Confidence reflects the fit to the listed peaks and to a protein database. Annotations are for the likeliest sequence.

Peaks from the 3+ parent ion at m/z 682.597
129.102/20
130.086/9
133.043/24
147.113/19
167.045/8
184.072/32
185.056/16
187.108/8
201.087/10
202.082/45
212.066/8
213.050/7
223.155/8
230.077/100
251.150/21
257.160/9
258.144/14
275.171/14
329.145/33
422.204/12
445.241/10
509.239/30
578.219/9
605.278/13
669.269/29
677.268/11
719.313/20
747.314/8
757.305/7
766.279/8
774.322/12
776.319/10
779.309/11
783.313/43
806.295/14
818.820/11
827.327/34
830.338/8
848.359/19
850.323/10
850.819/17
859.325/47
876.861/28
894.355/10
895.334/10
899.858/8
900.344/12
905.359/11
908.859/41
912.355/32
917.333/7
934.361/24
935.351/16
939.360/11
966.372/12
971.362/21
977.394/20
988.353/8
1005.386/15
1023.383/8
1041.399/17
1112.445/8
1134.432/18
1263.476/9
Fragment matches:
ion	m/z
y1-H2O+	129.102
y1-NH3+	130.086
C(cam) immonium	133.043
y1+	147.113
int AE	201.087
a2+	202.082
b2-H2O+	212.066
b2-NH3+	213.050
b2+	230.077
y2-H2O+	257.160
y2-NH3+	258.144
y2+	275.171
b3+	329.145
y3+	422.204
y4-CH4SO+	445.241
y4+	509.239
y5+	669.269
y6-CH4SO+	719.313
y12-CH4SO++	747.314
b6+	774.322
y12++	779.309
y6+	783.313
y13-CH4SO++	827.327
y7-CH4SO+	848.359
y13-H2O++	850.323
y13-NH3++	850.819
y13++	859.325
y14-CH4SO++	876.861
y7-NH3+	895.334
y14-H2O++	899.858
y14-NH3++	900.344
y14++	908.859
y7+	912.355
b7-NH3+	917.333
y15++	966.372
a8+	977.394
b8-NH3+	988.353
b8+	1005.386
y8-H2O+	1023.383
y8+	1041.399
y9+	1112.445
b9+	1134.432
b10+	1263.476
Proposed peptide: NDVC[Carbamidomethyl]REC[Carbamidomethyl]AEENC[Carbamidomethyl]SM[Oxidation]QK
P(correct): 0.99
Modifications: carbamidomethylation on C4, carbamidomethylation on C7, carbamidomethylation on C12 and oxidation on M14
Monoisotopic mass: 2044.7707 Da
Explained intensity: 76%
Cleavages seen: 14 of 15
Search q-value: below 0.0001
Source protein: Complement C3 (LOC127354389, A0A8C4HN87)
Precursor neutral mass: 2044.769 Da
Residues the ladder does not order: R5-E6

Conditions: The sample derives from Dicentrarchus labrax. Experimental condition: material: blood serum. Peptides were produced with trypsin as the protease. Mass spectrometer: Orbitrap Exploris 480.